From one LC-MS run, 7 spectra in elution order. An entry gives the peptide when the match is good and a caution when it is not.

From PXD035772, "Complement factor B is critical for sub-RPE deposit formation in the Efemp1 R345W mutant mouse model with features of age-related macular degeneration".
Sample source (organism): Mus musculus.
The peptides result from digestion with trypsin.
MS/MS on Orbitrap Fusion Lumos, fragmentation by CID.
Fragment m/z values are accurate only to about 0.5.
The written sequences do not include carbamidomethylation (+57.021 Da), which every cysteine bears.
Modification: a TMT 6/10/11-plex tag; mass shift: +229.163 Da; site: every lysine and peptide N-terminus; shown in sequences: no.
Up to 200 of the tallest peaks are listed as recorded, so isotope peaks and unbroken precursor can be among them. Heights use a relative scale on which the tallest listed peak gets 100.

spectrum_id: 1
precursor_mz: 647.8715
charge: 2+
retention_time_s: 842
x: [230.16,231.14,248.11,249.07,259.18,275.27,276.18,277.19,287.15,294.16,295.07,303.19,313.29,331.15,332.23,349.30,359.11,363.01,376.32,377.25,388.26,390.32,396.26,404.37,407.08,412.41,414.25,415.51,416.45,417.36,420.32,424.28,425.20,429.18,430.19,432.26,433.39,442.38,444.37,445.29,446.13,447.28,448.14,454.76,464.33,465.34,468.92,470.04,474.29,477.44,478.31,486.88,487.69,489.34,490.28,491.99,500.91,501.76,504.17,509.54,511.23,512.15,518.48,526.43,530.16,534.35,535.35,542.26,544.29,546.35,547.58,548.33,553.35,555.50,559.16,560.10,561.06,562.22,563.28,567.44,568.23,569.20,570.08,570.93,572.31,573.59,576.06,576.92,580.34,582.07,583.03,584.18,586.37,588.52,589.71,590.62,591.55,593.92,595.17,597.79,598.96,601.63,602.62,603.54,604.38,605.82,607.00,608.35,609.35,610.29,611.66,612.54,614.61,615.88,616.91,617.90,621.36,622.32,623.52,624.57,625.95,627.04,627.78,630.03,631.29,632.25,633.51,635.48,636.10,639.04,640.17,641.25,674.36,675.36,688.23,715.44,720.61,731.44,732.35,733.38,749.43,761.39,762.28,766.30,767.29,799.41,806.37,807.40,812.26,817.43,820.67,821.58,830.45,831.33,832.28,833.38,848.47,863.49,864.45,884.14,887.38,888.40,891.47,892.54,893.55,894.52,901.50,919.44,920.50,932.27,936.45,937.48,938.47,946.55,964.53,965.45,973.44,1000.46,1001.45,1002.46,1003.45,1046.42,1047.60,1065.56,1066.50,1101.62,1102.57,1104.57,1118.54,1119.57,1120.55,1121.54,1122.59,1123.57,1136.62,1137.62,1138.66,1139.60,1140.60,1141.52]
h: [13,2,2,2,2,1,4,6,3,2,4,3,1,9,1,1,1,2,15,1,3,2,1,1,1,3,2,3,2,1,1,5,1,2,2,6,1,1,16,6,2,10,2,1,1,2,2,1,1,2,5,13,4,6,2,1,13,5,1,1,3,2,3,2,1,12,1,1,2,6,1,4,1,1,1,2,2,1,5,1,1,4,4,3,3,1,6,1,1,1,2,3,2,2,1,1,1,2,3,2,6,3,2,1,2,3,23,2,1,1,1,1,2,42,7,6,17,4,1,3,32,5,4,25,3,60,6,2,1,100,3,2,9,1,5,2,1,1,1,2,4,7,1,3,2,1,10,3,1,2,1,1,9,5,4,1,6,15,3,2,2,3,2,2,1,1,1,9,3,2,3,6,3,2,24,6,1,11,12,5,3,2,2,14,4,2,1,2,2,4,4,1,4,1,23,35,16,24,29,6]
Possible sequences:
1. TTGGQSSAK: high
Mass error: -0.8 ppm; Matched intensity: 29%
What each peak is: a1 = 303.19, b1 = 331.15, y1 = 376.32, y1 M+1 = 377.25, b2 = 432.26, b2 M+1 = 433.39, y2 = 447.28, y2 M+1 = 448.14, b3 = 489.34, b3 M+1 = 490.28, y3 = 534.35, y3 M+1 = 535.35, b4 = 546.35, y4 = 621.36, y4 M+1 = 622.32, prec-H2O++ = 639.04, b5 = 674.36, b5 M+1 = 675.36, y5 = 749.43, b6 = 761.39, b6 M+1 = 762.28, y6 = 806.37, y6 M+1 = 807.40, b7-H2O = 830.45, b7 = 848.47, y7 = 863.49, y7 M+1 = 864.45, b8 = 919.44, b8 M+1 = 920.50, y8 = 964.53, y8 M+1 = 965.45

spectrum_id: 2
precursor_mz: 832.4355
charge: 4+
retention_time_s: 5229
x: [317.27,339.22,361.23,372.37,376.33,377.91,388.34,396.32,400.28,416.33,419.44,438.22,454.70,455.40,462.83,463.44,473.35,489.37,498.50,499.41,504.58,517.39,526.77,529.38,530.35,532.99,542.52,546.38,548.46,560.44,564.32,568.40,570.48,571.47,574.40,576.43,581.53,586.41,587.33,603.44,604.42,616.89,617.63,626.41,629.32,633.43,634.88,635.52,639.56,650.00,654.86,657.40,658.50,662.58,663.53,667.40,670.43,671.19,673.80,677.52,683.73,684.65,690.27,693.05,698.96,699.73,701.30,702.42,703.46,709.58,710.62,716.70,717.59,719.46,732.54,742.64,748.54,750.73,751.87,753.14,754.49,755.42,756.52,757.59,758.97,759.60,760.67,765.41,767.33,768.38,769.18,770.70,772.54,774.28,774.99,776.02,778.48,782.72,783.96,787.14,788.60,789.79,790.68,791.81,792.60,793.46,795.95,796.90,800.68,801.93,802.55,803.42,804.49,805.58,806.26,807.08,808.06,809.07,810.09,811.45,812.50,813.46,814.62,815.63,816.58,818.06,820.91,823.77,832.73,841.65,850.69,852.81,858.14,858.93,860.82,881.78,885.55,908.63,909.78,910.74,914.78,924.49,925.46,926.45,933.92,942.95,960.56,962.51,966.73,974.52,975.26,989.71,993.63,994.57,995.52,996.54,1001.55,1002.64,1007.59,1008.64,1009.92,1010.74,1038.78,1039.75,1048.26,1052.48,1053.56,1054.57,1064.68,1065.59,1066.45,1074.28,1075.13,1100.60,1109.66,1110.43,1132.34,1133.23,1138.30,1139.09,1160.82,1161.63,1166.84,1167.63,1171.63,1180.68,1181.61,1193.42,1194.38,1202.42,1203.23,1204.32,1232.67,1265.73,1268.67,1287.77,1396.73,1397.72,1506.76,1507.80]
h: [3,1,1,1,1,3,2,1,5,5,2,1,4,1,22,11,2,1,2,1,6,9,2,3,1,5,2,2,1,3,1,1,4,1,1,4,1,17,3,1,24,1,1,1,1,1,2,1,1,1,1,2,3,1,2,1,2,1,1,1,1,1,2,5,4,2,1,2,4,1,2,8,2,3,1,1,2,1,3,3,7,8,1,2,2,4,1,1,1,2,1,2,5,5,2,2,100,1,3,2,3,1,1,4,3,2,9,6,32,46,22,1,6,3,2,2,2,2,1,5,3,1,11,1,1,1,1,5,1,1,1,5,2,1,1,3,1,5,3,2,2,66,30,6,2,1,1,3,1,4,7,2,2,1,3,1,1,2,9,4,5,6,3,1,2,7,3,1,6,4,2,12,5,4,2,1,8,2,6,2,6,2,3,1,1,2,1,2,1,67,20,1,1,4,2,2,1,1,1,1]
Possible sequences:
1. GLP(ox)GPP(ox)GAVGPAGKDGEAGAQGAP(ox)GPAGPAGER: medium
What each peak is: b2 = 400.28, y10++ = 462.83, y5 = 529.38, y5 M+1 = 530.35, b4 = 570.48, b4 M+1 = 571.47, y6 = 586.41, y6 M+1 = 587.33, y7 = 657.40, y8 = 754.49, y9 = 811.45, y9 M+1 = 812.50, b8 = 908.63, b8 M+1 = 909.78, y10 = 924.49, y10 M+1 = 925.46, y11 = 995.52, y11 M+1 = 996.54, b9 = 1007.59, b9 M+1 = 1008.64, y21++ = 1048.26, y12 = 1052.48, y12 M+1 = 1053.56, b10 = 1064.68, b10 M+1 = 1065.59, b20++ = 1074.28, y23++ = 1132.34, b21++ = 1138.30, y24++ = 1160.82, b23++ = 1202.42

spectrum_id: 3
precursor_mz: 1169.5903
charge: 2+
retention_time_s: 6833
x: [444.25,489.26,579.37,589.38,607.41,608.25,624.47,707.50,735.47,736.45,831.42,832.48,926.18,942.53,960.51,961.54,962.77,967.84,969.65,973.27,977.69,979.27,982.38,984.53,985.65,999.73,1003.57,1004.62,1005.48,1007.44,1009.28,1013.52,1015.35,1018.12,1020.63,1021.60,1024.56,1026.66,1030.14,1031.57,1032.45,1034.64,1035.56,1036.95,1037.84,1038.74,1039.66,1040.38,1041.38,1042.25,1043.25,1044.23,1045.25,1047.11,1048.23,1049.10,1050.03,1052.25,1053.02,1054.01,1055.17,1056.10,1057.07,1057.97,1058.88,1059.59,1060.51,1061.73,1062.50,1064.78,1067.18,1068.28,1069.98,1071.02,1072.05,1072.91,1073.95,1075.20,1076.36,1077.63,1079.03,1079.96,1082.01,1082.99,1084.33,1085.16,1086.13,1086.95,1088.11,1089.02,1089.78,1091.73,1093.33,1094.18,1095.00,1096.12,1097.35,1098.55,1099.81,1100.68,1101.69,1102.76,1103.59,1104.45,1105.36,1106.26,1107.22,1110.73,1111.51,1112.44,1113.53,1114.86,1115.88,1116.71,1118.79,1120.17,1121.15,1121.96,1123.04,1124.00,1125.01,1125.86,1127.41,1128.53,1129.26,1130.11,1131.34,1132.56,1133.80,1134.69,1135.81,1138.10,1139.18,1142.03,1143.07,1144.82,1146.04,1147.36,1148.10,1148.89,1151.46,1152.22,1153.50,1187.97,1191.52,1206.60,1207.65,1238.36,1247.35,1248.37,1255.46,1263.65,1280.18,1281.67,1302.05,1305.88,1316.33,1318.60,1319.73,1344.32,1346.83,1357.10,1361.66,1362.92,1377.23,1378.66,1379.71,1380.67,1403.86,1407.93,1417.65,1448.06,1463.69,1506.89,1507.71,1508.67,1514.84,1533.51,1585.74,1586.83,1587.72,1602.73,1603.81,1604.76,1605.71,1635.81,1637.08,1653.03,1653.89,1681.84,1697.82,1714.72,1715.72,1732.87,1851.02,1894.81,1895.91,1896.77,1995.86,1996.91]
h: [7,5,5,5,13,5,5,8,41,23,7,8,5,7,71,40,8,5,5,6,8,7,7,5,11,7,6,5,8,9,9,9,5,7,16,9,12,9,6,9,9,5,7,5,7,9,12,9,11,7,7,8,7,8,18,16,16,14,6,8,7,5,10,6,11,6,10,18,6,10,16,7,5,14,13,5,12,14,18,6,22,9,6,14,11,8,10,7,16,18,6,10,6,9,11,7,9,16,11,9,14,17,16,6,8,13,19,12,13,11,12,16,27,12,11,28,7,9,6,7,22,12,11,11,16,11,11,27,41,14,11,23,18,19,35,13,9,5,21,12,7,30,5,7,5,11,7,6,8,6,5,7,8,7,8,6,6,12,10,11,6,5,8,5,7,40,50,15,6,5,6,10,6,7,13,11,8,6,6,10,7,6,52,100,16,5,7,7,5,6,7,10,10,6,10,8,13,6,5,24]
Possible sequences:
1. ITYQPSTGEGN(deam)EQTITVGGR: fairly high
Mass error: +0.4 ppm; Matched intensity: 22%
What each peak is: b2 = 444.25, y5 = 489.26, a3 = 579.37, b3-H2O = 589.38, b3 = 607.41, b3 M+1 = 608.25, a4 = 707.50, b4 = 735.47, b4 M+1 = 736.45, y8 = 831.42, b5 = 832.48, y9-H2O = 942.53, y9 = 960.51, y9 M+1 = 961.54, b7-NH3 = 1003.57, b7 = 1020.63, b7 M+1 = 1021.60, b8-H2O = 1059.59, b8-NH3 = 1060.51, b8 = 1077.63, y11 = 1132.56, b9 = 1206.60, b9 M+1 = 1207.65, b10 = 1263.65, y13 = 1318.60, y13 M+1 = 1319.73, b11-NH3 = 1361.66, b11 = 1378.66, b12 = 1507.71, b12 M+1 = 1508.67, y16-H2O = 1585.74, y16 = 1603.81, b13 = 1635.81, y18 = 1894.81, y19 = 1995.86

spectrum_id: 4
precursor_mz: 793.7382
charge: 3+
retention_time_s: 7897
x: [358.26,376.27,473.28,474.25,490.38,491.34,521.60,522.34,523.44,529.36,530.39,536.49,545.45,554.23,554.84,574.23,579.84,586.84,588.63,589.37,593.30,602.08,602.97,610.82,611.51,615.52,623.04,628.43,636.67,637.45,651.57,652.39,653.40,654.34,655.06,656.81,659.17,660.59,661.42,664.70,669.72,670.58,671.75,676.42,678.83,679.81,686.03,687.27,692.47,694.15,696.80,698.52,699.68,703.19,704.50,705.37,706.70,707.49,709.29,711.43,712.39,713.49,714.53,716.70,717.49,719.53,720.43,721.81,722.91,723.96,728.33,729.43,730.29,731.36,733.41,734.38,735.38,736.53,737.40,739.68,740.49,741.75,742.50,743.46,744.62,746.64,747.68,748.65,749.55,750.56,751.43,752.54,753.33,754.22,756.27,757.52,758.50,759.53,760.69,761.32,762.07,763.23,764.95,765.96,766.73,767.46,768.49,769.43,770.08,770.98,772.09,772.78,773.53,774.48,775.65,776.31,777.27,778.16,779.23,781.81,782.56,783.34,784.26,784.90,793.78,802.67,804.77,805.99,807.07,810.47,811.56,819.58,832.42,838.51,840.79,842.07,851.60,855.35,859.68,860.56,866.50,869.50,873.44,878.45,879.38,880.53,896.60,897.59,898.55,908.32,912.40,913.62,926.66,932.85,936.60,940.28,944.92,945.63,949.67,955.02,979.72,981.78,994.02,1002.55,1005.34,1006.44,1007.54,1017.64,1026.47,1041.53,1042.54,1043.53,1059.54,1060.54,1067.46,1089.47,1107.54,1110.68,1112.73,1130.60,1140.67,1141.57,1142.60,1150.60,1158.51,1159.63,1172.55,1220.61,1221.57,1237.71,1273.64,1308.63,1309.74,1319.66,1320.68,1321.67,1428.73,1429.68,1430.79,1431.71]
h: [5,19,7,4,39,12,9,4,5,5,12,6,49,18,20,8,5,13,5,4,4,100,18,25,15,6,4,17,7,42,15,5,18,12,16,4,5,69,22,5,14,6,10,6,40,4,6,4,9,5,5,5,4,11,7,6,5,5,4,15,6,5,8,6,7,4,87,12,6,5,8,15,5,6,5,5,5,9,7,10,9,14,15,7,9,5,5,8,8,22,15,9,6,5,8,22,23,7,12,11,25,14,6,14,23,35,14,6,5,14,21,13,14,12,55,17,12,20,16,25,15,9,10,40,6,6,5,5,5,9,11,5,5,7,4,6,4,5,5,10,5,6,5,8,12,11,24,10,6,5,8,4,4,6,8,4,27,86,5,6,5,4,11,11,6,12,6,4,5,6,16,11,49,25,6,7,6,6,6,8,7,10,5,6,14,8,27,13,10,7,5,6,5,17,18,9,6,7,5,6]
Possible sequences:
1. ALDSDM(ox)QTLVYENYNK via the M+1 peak: high
Matched intensity: 28%
What each peak is: y1 = 376.27, y2 = 490.38, y2 M+1 = 491.34, b3 = 529.36, b8-H2O++ = 545.45, b8++ = 554.23, b9-H2O++ = 602.08, b9++ = 610.82, y3 = 653.40, b10++ = 660.59, b5 = 731.36, y4 = 767.46, y4 M+1 = 768.49, y5 = 896.60, y5 M+1 = 897.59, b14++ = 944.92, b7 = 1006.44, b7 M+1 = 1007.54, y6-NH3 = 1042.54, y6-NH3 M+1 = 1043.53, y6 = 1059.54, y6 M+1 = 1060.54, b8 = 1107.54, y7-NH3 = 1141.57, y7-NH3 M+1 = 1142.60, y7 = 1158.51, y7 M+1 = 1159.63, b9 = 1220.61, b9 M+1 = 1221.57, b10 = 1319.66, b10 M+1 = 1320.68

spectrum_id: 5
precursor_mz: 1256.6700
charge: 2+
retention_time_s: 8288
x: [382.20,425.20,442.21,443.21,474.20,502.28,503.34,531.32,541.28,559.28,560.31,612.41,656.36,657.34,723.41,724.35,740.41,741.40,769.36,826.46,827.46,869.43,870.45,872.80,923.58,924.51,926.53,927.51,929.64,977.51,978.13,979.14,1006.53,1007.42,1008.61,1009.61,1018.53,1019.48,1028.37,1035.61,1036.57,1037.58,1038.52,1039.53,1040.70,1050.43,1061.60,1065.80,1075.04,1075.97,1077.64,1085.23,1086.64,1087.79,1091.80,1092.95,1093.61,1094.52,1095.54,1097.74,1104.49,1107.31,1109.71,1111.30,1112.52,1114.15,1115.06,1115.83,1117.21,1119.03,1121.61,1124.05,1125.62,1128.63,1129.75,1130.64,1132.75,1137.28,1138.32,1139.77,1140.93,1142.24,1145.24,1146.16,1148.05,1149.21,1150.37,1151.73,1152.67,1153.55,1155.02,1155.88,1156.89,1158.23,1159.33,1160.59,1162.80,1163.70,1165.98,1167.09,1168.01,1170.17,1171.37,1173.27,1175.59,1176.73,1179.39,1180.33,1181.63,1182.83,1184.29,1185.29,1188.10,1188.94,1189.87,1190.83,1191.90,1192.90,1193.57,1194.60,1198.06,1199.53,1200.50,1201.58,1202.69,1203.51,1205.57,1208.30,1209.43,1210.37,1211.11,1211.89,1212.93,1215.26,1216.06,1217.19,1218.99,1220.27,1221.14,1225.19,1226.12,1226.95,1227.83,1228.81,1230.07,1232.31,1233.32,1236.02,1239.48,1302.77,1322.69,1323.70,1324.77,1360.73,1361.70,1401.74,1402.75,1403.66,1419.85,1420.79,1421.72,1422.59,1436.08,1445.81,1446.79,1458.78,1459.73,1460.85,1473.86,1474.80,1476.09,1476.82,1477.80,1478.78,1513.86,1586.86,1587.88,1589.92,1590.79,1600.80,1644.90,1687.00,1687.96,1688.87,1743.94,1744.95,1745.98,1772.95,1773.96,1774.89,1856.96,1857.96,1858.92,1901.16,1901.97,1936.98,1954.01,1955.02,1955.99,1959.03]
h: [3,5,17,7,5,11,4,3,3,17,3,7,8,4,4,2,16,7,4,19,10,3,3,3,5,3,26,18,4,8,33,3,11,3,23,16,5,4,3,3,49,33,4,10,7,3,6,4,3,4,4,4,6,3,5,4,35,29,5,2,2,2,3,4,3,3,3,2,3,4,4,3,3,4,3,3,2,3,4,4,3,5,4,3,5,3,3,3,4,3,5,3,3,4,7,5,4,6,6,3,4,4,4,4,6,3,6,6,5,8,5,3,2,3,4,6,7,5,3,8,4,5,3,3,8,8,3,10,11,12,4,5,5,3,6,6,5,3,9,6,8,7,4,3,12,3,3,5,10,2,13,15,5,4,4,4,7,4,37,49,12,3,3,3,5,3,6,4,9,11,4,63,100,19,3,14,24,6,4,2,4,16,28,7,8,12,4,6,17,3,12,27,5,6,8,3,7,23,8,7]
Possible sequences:
1. GSQGPP(ox)GPIGPP(ox)GLIGEQGIP(ox)GPR: medium
What each peak is: y4-NH3 = 425.20, y4 = 442.21, y4 M+1 = 443.21, b3 = 502.28, b3 M+1 = 503.34, a4 = 531.32, b4-H2O = 541.28, b4 = 559.28, b4 M+1 = 560.31, y6 = 612.41, b5 = 656.36, b5 M+1 = 657.34, y7-NH3 = 723.41, y7-NH3 M+1 = 724.35, y7 = 740.41, b6 = 769.36, b7 = 826.46, b7 M+1 = 827.46, y8 = 869.43, b8 = 923.58, b8 M+1 = 924.51, y9 = 926.53, y9 M+1 = 927.51, y21++ = 1006.53, a9 = 1008.61, b9-H2O = 1018.53, b9 = 1036.57, b9 M+1 = 1037.58, y10 = 1039.53, y10 M+1 = 1040.70, b10 = 1093.61, b10 M+1 = 1094.52, y11 = 1152.67, y11 M+1 = 1153.55, y13 = 1322.69, b13 = 1360.73, b13 M+1 = 1361.70, y14-H2O = 1401.74, y14-NH3 = 1402.75, y14-NH3 M+1 = 1403.66, y14 = 1419.85, y15-H2O = 1458.78, b14 = 1473.86, y15 = 1476.82, b15 = 1586.86, y16 = 1589.92, y16 M+1 = 1590.79, y17 = 1687.00, y18 = 1743.94, a17 = 1744.95, b17 = 1772.95, y19 = 1856.96, y20 = 1954.01

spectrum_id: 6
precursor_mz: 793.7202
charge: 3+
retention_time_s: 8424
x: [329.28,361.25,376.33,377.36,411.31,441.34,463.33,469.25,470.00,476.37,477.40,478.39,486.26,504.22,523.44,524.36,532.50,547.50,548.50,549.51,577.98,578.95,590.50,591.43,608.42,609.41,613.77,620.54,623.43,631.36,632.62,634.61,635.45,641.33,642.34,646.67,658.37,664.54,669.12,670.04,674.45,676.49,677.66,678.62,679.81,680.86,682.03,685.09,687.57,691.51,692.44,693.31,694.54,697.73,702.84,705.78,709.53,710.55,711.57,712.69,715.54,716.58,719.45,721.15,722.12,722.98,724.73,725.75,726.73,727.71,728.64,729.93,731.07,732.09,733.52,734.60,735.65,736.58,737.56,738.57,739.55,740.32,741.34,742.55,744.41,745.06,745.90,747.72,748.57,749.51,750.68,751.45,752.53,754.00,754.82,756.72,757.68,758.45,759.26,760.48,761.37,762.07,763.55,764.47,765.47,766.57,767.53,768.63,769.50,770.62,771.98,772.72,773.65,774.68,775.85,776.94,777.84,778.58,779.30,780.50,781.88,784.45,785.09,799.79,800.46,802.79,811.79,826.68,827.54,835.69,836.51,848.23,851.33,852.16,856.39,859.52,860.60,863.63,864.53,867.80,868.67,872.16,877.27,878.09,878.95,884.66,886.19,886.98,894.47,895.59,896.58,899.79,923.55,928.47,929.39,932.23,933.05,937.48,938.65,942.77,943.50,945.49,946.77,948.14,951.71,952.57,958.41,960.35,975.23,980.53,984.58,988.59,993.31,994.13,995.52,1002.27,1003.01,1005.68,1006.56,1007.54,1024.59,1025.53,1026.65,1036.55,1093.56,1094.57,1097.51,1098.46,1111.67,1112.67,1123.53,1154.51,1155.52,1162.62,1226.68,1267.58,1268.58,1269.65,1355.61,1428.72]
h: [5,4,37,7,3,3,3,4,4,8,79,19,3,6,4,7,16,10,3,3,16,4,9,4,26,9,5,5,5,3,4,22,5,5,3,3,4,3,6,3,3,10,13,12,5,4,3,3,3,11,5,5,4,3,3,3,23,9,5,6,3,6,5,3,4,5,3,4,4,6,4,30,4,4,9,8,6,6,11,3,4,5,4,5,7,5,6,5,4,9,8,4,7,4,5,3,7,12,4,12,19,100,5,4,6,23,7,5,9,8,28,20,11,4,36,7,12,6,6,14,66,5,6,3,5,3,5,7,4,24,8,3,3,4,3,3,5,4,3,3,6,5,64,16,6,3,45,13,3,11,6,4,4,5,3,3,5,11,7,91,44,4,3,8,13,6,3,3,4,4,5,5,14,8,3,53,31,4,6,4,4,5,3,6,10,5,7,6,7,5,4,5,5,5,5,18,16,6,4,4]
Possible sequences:
1. VFAENM(ox)CGLSEDATMTK via the M+1 peak: high
Matched intensity: 32%
What each peak is: b1 = 329.28, y1 = 376.33, y1 M+1 = 377.36, b2 = 476.37, y2 = 477.40, y2 M+1 = 478.39, b3 or y8-H2O++ = 547.50, b8++ = 577.98, y3 = 608.42, y3 M+1 = 609.41, b9++ = 634.61, b4 = 676.49, y4-H2O = 691.51, y4 = 709.53, y4 M+1 = 710.55, b11-H2O++ = 733.52, y5 = 780.50, b13++ = 835.69, b14-H2O++ = 877.27, b14++ = 886.19, y6 = 895.59, y6 M+1 = 896.58, b6 = 937.48, b6 M+1 = 938.65, b15++ = 951.71, b16++ = 1002.27, y7 = 1024.59, y8-H2O = 1093.56, b7 = 1097.51, b7 M+1 = 1098.46, y8 = 1111.67, y8 M+1 = 1112.67, b9 = 1267.58, b9 M+1 = 1268.58

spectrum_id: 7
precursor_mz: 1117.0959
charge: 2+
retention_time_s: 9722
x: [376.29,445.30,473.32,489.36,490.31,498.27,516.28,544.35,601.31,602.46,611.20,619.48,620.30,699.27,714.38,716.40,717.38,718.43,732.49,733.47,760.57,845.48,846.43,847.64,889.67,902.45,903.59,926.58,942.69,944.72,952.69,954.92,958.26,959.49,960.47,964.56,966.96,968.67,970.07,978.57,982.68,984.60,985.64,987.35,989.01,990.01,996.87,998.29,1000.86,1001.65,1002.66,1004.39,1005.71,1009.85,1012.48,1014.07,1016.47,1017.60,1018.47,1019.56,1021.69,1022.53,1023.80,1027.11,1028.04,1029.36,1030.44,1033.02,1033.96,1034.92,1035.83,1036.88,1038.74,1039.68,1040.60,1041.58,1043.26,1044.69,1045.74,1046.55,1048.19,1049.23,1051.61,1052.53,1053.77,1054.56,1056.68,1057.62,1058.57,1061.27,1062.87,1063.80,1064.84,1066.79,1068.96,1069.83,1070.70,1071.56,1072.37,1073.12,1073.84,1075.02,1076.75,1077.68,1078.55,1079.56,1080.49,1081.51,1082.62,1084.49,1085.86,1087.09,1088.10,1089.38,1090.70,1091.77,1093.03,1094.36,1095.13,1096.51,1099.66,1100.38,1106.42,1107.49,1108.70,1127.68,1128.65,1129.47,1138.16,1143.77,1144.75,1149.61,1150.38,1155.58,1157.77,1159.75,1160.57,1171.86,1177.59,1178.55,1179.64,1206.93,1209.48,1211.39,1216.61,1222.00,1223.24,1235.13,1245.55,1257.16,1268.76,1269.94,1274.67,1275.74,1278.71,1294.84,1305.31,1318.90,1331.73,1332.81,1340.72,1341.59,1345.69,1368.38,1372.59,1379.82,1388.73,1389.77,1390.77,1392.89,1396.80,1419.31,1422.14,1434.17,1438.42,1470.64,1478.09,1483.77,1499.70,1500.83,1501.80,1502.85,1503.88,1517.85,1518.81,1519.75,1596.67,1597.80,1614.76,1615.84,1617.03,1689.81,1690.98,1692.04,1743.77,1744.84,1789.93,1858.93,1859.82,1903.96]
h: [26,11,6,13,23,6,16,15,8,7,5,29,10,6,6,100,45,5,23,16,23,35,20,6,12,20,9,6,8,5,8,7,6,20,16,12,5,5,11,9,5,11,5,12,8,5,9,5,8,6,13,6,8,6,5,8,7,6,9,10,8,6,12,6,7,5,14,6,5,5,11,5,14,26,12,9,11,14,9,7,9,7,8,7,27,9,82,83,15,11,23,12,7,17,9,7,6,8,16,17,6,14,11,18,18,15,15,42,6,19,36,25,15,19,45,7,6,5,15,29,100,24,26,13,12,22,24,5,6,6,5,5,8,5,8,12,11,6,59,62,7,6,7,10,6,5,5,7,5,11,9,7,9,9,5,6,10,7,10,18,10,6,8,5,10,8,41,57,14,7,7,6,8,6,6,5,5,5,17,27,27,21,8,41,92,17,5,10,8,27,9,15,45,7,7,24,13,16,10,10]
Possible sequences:
1. TNVGDEGGFAPNILENK: high
Mass error: -0.9 ppm; Matched intensity: 26%
What each peak is: y1 = 376.29, b2 = 445.30, y2-NH3 = 473.32, y2 = 490.31, a3 = 516.28, b3 = 544.35, y3 = 619.48, y3 M+1 = 620.30, y4-H2O = 714.38, b5 = 716.40, b5 M+1 = 717.38, y4 = 732.49, b6 or y5 = 845.48, b7 = 902.45, b7 M+1 = 903.59, b8 = 959.49, y7 = 1056.68, y8 = 1127.68, a10 = 1149.61, b10 = 1177.59, b11 or y9 = 1274.67, y10 = 1331.73, y11 or b12 = 1388.73, b13-H2O = 1483.77, y12-NH3 = 1500.83, y12 = 1517.85, b14-NH3 = 1597.80, b14 = 1614.76, y13-NH3 = 1615.84, y13-NH3 M+1 = 1617.03, y14 = 1689.81